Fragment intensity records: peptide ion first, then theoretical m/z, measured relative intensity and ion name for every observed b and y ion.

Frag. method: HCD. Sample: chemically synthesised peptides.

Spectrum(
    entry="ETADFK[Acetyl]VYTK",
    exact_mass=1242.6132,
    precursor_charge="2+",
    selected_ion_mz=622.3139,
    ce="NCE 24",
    Mz=[147.113,231.098,248.160,302.135,411.224,414.237,417.162,471.750,507.269,510.292,557.793,564.230,680.398,734.336,827.466,833.404,942.493,1013.530,1114.578],
    intensity=[22,26,41,3,74,21,5,16,14,63,9,4,100,4,74,3,71,80,4],
    assignment=["y1","b2","y2","b3","y3","y6²⁺","b4","y7²⁺","y8²⁺","y4","y9²⁺","b5","y5","b6","y6","b7","y7","y8","y9"]
)

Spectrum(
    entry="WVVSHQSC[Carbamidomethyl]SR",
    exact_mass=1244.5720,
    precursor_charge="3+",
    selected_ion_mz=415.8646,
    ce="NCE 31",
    Mz=[175.119,262.151,286.155,305.161,387.669,422.182,431.185,480.719,509.214,530.254,637.272,774.331,861.363],
    intensity=[16,7,5,4,94,21,72,51,65,40,100,20,43],
    assignment=["y1","y2","b2","b5²⁺","y6²⁺","y3","y7²⁺","y8²⁺","y4","y9²⁺","y5","y6","y7"]
)

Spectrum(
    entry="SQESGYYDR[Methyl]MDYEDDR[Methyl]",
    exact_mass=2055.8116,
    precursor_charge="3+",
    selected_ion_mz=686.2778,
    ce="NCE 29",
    Mz=[189.135,216.098,304.162,345.140,419.188,564.243,621.756,703.288,711.294,784.820,813.330,826.321,856.846,921.368],
    intensity=[11,45,26,10,1,10,6,13,8,7,28,2,68,100],
    assignment=["y1","b2","y2","b3","y3","y8²⁺","y9²⁺","y10²⁺","y5","y11²⁺","y12²⁺","y6","y13²⁺","y14²⁺"]
)

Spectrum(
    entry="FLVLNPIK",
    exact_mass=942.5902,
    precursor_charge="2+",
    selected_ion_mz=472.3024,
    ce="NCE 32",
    Mz=[147.113,260.197,261.160,357.250,360.228,471.293,584.377,683.445,796.529],
    intensity=[8,2,38,54,4,19,35,100,20],
    assignment=["y1","y2","b2","y3","b3","y4","y5","y6","y7"]
)

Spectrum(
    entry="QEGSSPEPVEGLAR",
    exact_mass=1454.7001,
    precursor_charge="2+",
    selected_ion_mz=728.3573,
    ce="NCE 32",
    Mz=[175.119,246.156,258.108,315.130,371.216,402.162,416.262,484.264,489.194,545.304,741.425,870.468,967.521,1054.553,1141.585,1198.606],
    intensity=[20,3,18,8,11,2,17,14,3,9,92,11,100,23,8,34],
    assignment=["y1","y2","b2","b3","y7²⁺","b4","y4","y9²⁺","b5","y5","y7","y8","y9","y10","y11","y12"]
)

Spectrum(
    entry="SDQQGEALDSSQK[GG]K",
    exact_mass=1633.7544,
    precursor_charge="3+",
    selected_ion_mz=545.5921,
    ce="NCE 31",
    Mz=[147.113,203.066,302.674,331.125,346.190,389.251,403.704,459.183,460.246,495.764,516.205,517.309,560.286,588.796,604.341,645.247,652.826,691.373,716.285,716.855,774.368,806.400,829.369,919.484,944.396,990.521,1119.564,1176.585],
    intensity=[11,32,4,16,9,19,8,13,10,11,4,13,6,21,33,12,9,59,24,6,4,100,3,22,1,12,2,5],
    assignment=["y1","b2","y4²⁺","b3","y5²⁺","y2","y6²⁺","b4","y7²⁺","y8²⁺","b5","y3","y9²⁺","y10²⁺","y4","b6","y11²⁺","y5","b7","y12²⁺","y13²⁺","y6","b8","y7","b9","y8","y9","y10"]
)

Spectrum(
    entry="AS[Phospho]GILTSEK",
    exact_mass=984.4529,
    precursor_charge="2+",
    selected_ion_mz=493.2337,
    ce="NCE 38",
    Mz=[147.113,239.043,276.155,289.163,363.187,464.235,577.319,690.403,747.425],
    intensity=[26,3,18,2,56,100,92,9,7],
    assignment=["y1","b2","y2","y5²⁺","y3","y4","y5","y6","y7"]
)

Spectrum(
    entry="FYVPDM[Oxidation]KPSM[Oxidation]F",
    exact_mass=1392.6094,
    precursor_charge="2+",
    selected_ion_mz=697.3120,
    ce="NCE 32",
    Mz=[166.086,311.139,313.122,400.154,492.712,497.206,542.246,625.301,772.337,887.364,984.417,1083.485],
    intensity=[2,100,4,2,39,27,6,6,11,6,35,3],
    assignment=["y1","b2","y2","y3","y8²⁺","y4","y9²⁺","y5","y6","y7","y8","y9"]
)

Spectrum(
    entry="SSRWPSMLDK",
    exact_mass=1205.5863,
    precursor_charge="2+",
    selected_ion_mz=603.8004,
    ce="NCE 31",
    Mz=[147.113,175.071,262.140,331.172,351.172,375.224,416.692,473.234,506.264,517.252,530.748,593.296,614.305,690.349,701.337,832.377,876.428,945.461,1060.488],
    intensity=[71,3,100,26,6,29,6,3,10,19,6,6,3,23,26,74,10,55,74],
    assignment=["y1","b2","y2","b3","b6²⁺","y3","b7²⁺","b8²⁺","y4","b4","b9²⁺","y5","b5","y6","b6","b7","y7","b8","b9"]
)